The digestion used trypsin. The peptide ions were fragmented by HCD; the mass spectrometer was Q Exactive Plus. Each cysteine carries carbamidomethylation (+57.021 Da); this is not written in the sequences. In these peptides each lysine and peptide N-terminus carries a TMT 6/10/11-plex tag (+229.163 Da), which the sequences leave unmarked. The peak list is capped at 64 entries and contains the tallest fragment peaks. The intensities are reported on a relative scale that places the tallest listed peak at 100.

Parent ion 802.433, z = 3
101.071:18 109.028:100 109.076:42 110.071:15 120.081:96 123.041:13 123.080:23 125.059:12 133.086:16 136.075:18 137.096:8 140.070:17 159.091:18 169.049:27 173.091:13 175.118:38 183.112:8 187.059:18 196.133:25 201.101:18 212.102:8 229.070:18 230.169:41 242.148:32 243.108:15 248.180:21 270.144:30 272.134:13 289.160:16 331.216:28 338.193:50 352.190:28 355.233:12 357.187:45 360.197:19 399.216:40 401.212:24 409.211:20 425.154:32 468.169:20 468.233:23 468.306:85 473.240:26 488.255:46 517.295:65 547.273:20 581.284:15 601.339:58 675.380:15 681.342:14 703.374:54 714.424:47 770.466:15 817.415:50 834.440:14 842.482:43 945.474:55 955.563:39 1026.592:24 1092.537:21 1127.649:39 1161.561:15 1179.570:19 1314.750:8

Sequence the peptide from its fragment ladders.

The precursor has m/z 802.433 and charge 3+, which gives a neutral mass of 2404.277 Da.

With water plus a proton (19.018) as the starting point, the y ladder from the C-terminus reads:
y1 175.118: +156.100 = R
y2 289.160: +114.042 = N
y3 360.197: +71.037 = A
y4 488.255: +128.058 = Q
y5 601.339: +113.084 = L/I
y6 714.424: +113.085 = L/I
y7 842.482: +128.058 = Q
y8 955.563: +113.081 = L/I
y9 1026.592: +71.029 = A
y10 1127.649: +101.057 = T
Between the last y ion and the whole peptide (MH+): 1277.64 = residues not identified by this step

b ladder, read from the N-terminal end, beginning with a proton (1.007):
b1 331.216: +330.209 = T with the terminal +229.16
b2 517.295: +186.079 = W
b3 703.374: +186.079 = W
b4 817.415: +114.041 = N
b5 945.474: +128.059 = Q
b6 1092.537: +147.063 = F
b7 1179.570: +87.033 = S

b 1179.570 plus y 1127.649 differs from the neutral mass plus two protons by 99.07 = V

The match is the peptide TWWNQFSVTALQLLQANR. Its calculated mass is 2404.285 Da. The masses do not tell L from I, so that choice is not read from the ladders.

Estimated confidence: 0.99
Annotation:
- imm. Q, 101.071
- imm. F, 120.081
- imm. W, 159.091
- int(TA), 173.091
- y1, 175.118
- tag ion, 230.169
- int(LQ), 242.148
- int(NQ), 243.108
- y2-NH3, 272.134
- y2, 289.160
- b1, 331.216
- int(LQL), 355.233
- y3, 360.197
- y4, 488.255
- b2, 517.295
- y5, 601.339
- a3, 675.380
- b3, 703.374
- y6, 714.424
- b4, 817.415
- y7, 842.482
- b5, 945.474
- y8, 955.563
- y9, 1026.592
- b6, 1092.537
- y10, 1127.649
- b7-H2O, 1161.561
- b7, 1179.570